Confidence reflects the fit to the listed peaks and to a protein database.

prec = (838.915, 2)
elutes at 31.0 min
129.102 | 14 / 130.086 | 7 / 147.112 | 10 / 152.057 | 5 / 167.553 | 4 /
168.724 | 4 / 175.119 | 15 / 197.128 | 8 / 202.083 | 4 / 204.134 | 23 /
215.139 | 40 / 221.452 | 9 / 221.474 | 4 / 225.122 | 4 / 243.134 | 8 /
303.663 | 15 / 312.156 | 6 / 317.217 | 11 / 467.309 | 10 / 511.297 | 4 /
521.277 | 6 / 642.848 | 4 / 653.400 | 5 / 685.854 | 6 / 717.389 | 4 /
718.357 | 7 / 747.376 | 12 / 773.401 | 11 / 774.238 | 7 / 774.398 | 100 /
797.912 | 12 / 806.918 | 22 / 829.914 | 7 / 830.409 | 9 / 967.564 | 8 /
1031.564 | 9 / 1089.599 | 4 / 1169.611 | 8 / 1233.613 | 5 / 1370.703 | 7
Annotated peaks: 129.102 -> y1-H2O, 130.086 -> y1-NH3, 147.112 -> y1, 197.128 -> int(PV), 202.083 -> int(SN), 204.134 -> y2, 215.139 -> a2, 225.122 -> b2-H2O, 243.134 -> b2, 312.156 -> b3-H2O, 317.217 -> y3, 521.277 -> y5, 653.400 -> y7-CH4SO, 717.389 -> y7, 774.398 -> y15^2, 806.918 -> precursor-CH4SO^2, 829.914 -> precursor-H2O^2, 830.409 -> precursor-NH3^2, 967.564 -> y10-CH4SO, 1031.564 -> y10, 1233.613 -> y12, 1370.703 -> y14-CH4SO
Candidates:
  EISNSDGTRPVGM(ox)LGK | 99%
Mods: oxidation on M13
Calculated monoisotopic mass: 1675.8199 Da
Intensity explained: 69%
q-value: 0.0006
Neutral mass: 1675.815 Da
Residues the ladder does not order: S3-N4, S5-D6, G7-R9, P10-V11, G12-M13

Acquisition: The study's record names Caenorhabditis elegans and Homo sapiens. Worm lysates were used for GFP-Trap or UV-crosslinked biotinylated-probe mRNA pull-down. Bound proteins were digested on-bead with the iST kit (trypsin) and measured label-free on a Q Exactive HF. Digestion enzyme: trypsin. MS/MS on Q Exactive HF, fragmentation by HCD.